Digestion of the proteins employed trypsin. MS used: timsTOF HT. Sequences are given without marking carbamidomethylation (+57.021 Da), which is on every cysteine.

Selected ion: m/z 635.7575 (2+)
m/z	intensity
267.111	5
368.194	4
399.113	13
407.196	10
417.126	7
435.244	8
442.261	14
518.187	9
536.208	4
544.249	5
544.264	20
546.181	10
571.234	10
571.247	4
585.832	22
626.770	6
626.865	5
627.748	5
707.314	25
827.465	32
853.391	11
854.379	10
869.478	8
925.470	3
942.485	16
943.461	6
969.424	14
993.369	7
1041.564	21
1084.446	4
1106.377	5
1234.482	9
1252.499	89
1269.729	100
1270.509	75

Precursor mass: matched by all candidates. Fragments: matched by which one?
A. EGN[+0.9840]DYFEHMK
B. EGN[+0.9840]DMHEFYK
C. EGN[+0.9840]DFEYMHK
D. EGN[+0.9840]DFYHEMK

D. Matched b and y ions by option: 7 for A, 5 for B, 6 for C and 9 for D.

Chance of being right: 0.98
Interpreted peaks:
b4-H2O	399.113
y3	407.196
b4	417.126
y4	544.249
b5-H2O	546.181
y9++	571.234
y5	707.314
y6	854.379
y7	969.424
b8	993.369
y8	1084.446
b9-H2O	1106.377
parent	1270.509